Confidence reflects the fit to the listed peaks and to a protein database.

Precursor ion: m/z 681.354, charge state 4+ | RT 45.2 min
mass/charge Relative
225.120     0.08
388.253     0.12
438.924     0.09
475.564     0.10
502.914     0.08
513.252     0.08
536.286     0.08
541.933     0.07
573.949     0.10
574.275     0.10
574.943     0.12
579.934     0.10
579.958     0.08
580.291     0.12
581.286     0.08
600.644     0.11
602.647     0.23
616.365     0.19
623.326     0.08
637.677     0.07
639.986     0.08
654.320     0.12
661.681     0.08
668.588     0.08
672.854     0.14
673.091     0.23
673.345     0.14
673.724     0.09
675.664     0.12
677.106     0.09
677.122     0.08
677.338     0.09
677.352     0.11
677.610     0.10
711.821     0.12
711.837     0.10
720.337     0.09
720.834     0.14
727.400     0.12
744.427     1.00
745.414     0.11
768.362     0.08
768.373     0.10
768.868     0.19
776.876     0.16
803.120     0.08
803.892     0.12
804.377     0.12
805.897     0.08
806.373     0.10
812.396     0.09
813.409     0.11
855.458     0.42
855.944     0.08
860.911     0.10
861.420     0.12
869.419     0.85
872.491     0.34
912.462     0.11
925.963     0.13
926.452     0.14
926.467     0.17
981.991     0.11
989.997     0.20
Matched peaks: 388.25 [y3], 616.37 [y5], 744.43 [y6], 872.49 [y7], 720.34 [b12^2+], 776.88 [b13^2+], 812.40 [b14^2+], 541.93 [b14^3+], 869.42 [b15^2+], 579.96 [b15^3+], 925.96 [b16^2+], 990.00 [b17^2+], 727.40 [y6-17], 855.46 [y7-17], 225.12 [b2-17], 711.82 [b12-17^2+], 768.36 [b13-17^2+], 803.89 [b14-17^2+], 860.91 [b15-17^2+], 677.11 [parent-17^4+], 580.29 [b15^3+ isotope], 677.35 [parent-17^4+ isotope], 720.83 [b12^2+ isotope], 861.42 [b15-17^2+ isotope], 926.47 [b16^2+ isotope]
Plausible peptides: {"QITAEREQMHSQLANLQQDLLQK": "highly likely"}
Calculated monoisotopic mass: 2721.3868 Da
Source protein: Chromosome partition protein Smc (NEF87_002809, A0ABY6HSN6)
Organism: Candidatus Lokiarchaeum

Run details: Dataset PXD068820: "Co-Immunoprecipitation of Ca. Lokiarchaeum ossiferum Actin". The sample is from Candidatus Lokiarchaeum ossiferum. The sample: material: formaldehyde-crosslinked cell lysate; treatment: anti-Lokiactin antibody pull-down; extract: immunoprecipitation, on-bead digest. The proteins underwent trypsin digestion. The measurements were made on timsTOF HT.